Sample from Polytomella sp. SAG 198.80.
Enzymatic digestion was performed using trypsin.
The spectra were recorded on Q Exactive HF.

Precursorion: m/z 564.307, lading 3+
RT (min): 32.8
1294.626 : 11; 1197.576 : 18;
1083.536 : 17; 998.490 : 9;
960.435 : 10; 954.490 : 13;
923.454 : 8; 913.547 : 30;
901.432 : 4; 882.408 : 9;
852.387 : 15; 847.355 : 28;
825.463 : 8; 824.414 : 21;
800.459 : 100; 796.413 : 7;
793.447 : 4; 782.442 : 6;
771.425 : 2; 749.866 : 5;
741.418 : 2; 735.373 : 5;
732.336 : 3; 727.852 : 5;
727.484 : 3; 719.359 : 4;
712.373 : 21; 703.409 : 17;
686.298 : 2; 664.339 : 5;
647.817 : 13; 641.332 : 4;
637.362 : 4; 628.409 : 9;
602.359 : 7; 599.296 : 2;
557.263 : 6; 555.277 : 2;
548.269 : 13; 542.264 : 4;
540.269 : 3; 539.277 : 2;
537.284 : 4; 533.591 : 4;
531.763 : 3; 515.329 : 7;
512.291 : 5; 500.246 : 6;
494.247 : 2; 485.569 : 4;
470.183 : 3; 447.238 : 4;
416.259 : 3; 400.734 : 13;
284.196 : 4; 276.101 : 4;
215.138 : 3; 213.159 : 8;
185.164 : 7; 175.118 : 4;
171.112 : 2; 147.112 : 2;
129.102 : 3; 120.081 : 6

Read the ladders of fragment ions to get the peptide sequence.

The precursor's neutral mass is 1689.899 Da, given m/z 564.307 and charge 3+.

y fragments, read from the C-terminus, starting with one water and one proton (19.018):
y1 175.118: +156.100 = R
y? 512.291: +337.173 = a stretch of undetermined residues
y? 641.332: +129.041 = E
y? 712.373: +71.041 = A
y? 825.463: +113.090 = L/I
y? 954.490: +129.027 = E
y? 1083.536: +129.046 = E
y? 1197.576: +114.040 = N
y? 1294.626: +97.050 = P
Between the last y ion and the whole peptide (MH+): 396.28 = a stretch of undetermined residues

b series, reading in from the N-terminus, initial value a proton (1.007):
b2 171.112: +170.105 = maybe A + V, or G + L/I; order not shown
b3 284.196: +113.084 = L/I

Between the cleavages of b 284.196 and y 1294.626, by the precursor mass: 113.09 = L/I

Sequence with mass gaps: <170.105>LLPNEELAE<337.173>R. Leu and Ile weigh the same, so both are written L.

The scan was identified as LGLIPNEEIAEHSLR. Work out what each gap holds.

- LG: calculated 170.106, observed 170.105
- HSL: calculated 337.175, observed 337.173
Whole peptide: calculated 1689.905 Da, measured 1689.899.

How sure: 99%
Annotated peaks:
175.118: y1 +R
512.291: y4 +HSL
641.332: y5 +E
712.373: y6 +A
825.463: y7 +I
954.490: y8 +E
1083.536: y9 +E
542.264: y9^2
1197.576: y10 +N
599.296: y10^2
1294.626: y11 +P
647.817: y11^2
171.112: b2 +LG
284.196: b3 +L
470.183: int(PNEE)
Likely interfering peptide: LVLPTNTLVR (2+, m/z 563.35): b2 213.159, y5 602.359, y6 703.409, y7 800.459, y8 913.547